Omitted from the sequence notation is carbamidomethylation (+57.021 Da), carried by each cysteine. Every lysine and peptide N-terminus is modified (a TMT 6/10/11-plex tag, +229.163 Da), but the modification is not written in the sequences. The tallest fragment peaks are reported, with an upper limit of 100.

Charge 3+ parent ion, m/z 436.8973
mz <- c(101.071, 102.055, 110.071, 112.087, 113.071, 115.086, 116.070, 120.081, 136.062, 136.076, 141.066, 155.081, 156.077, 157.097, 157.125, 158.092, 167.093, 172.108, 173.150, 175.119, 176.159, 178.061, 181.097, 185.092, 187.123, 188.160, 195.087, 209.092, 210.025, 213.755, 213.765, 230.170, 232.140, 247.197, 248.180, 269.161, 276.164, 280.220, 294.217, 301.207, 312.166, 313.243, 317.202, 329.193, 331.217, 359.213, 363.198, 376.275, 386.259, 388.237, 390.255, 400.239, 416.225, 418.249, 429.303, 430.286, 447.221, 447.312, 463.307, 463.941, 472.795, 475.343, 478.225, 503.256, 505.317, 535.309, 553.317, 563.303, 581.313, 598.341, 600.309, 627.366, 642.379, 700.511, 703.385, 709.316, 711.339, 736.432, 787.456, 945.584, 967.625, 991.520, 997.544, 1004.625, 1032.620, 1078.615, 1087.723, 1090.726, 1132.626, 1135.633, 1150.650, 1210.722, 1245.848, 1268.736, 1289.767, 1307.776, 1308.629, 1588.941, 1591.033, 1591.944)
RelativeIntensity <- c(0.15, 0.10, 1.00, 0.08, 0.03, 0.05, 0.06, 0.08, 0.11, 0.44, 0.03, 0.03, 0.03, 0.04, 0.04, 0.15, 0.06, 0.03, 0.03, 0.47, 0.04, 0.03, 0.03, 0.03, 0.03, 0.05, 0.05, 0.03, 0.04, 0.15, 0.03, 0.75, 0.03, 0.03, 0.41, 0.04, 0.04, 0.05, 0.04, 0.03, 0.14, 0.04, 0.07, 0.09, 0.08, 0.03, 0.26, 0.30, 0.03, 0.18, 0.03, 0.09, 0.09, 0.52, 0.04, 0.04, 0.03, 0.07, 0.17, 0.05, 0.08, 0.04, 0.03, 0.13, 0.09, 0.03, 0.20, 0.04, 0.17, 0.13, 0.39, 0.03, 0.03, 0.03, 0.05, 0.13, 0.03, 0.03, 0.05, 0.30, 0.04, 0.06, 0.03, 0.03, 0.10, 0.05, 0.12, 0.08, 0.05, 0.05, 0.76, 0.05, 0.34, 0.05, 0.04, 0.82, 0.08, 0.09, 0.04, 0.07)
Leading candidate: TSYQPSSPGR
Probability: 99%
Alternative assignments: none in contention
Formula: C53[13C]4H90N15[15N]O19
Theoretical neutral mass: 1307.6673 Da
Matched intensity: 33%
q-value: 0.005
Source protein: Tripartite motif-containing protein 29 (TRIM29, Q14134)
Location: 483-492
Organism: Homo sapiens
Residues whose order the peaks leave open: none
Annotated peaks: 101.071 is Imm-Q, 112.087 is Imm-R-NH3, 136.076 is Imm-Y, 158.092 is y(1)-NH3, 175.119 is y(1), 230.170 is tag ion, 232.140 is y(2), 312.166 is y(3)-NH3, 329.193 is y(3), 331.217 is b(1), 390.255 is a(2), 400.239 is b(2)-H2O, 416.225 is y(4), 418.249 is b(2), 503.256 is y(5), 553.317 is a(3), 563.303 is b(3)-H2O, 581.313 is b(3), 600.309 is y(6), 711.339 is y(7)-NH3

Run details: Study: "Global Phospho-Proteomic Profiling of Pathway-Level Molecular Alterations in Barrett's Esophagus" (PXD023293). The origin of the sample is Homo sapiens. Sample conditions: material: esophageal biopsy; multiplexed: Barrett's esophagus, paired adjacent normal and non-Barrett's control biopsies. Proteins were proteolysed with trypsin. Data acquired on Q Exactive HF-X. Processing: isotope clusters collapsed and converted to charge 1; other peaks left as measured.